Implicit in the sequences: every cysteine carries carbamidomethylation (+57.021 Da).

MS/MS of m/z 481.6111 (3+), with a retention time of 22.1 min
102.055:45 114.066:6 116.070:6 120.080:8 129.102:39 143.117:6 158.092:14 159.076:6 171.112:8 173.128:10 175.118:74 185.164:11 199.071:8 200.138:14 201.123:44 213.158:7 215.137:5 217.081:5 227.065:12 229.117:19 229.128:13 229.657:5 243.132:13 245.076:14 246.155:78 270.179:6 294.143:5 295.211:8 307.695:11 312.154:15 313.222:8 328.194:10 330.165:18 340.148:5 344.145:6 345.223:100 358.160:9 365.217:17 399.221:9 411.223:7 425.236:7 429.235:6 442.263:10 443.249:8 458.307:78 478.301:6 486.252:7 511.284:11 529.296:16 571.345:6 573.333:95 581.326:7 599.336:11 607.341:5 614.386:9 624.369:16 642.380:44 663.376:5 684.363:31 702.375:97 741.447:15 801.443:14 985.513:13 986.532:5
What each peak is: y1 +R (175.118); y2 +A (246.155); y3 +V (345.223); y4 +L (458.307); y4 2+ (229.657); y5 +D (573.333); y6 +E (702.375); y7 +V (801.443); b2 +AK (200.138); b3 +L (313.222); b4 +E (442.263); b5 +S (529.296); b6 +L (642.380); b7 +V (741.447); b9 +ED (985.513); b11 2+ +LV (599.336); y1-NH3 (158.092); y2-NH3 (229.128); y3-NH3 (328.194); y6-H2O (684.363); b3-H2O (295.211); b4-NH3 (425.236); b5-H2O (511.284); b6-H2O (624.369); a6 (614.386); VA-CO internal (143.117); VA internal (171.112); SL-CO internal (173.128); LV-CO internal (185.164); ES-H2O internal (199.071); SL internal (201.123); LV internal (213.158); LE-CO internal (215.137); ES internal (217.081); ED-H2O internal (227.065); VE internal (229.117); LE internal (243.132); ED internal (245.076); LES-H2O internal (312.154); LES internal (330.165); EDL-H2O internal (340.148); VED internal (344.145); EDL internal (358.160); DLVA internal (399.221); ESLV internal (429.235); LESL internal (443.249); imm(E) (102.055)
Rank 1: AKLESLVEDLVAR
Estimated confidence: near certain
Also possible: none in contention
Monoisotopic mass: 1441.8140 Da
Mass error: -1.8 ppm
Stretches of unproven order: A1-K2

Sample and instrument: The protease used was trypsin. The fragmentation method was HCD, and the measurements were made on Q Exactive HF.